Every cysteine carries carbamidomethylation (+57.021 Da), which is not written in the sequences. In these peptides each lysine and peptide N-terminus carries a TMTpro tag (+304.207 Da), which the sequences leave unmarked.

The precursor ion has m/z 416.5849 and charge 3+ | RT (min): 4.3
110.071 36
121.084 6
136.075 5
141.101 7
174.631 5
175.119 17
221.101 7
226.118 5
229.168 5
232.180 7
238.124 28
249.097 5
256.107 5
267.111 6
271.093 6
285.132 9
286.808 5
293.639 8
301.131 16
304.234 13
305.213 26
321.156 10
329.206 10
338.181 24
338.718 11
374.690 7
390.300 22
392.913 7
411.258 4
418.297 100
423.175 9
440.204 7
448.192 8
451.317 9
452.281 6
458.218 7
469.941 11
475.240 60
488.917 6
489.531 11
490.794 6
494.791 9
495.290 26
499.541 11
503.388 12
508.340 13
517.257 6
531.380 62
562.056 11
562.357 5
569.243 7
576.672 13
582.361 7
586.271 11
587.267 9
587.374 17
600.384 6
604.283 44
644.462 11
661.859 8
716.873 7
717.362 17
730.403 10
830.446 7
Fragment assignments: 110.071 -> imm. H | 136.075 -> imm. Y | 175.119 -> y(1) | 238.124 -> y(3)^2 | 293.639 -> y(4)-H2O^2 | 301.131 -> HY internal | 305.213 -> whole tag | 321.156 -> y(2)-NH3 | 338.181 -> y(2) | 390.300 -> a(1) | 418.297 -> b(1) | 458.218 -> y(3)-NH3 | 475.240 -> y(3) | 503.388 -> a(2) | 531.380 -> b(2) | 586.271 -> y(4)-H2O | 604.283 -> y(4) | 644.462 -> b(3) | 717.362 -> y(5) | 830.446 -> y(6)
Match: LLLEHYR, firm
Mods: only the fixed ones
Formula: C52[13C]7H95N13[15N]2O14
Monoisotopic mass: 1246.7358 Da
Error: -2.4 ppm
Explained intensity: 59%
Bond coverage: 6 of 6
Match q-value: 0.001
From protein: Protein fem-1 homolog B (FEM1B, Q9UK73)
Position in protein: 64-70
Taxon: Homo sapiens
Measured neutral mass: 1246.733 Da
Residues the ladder does not order: none

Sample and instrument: Organism(s): Homo sapiens. Sample details: run type: fraction series; material: spinal cord tissue; extract: high-pH reversed-phase peptide fraction; fraction: 05. Digest: trypsin. Instrument and fragmentation method: Orbitrap Astral, HCD.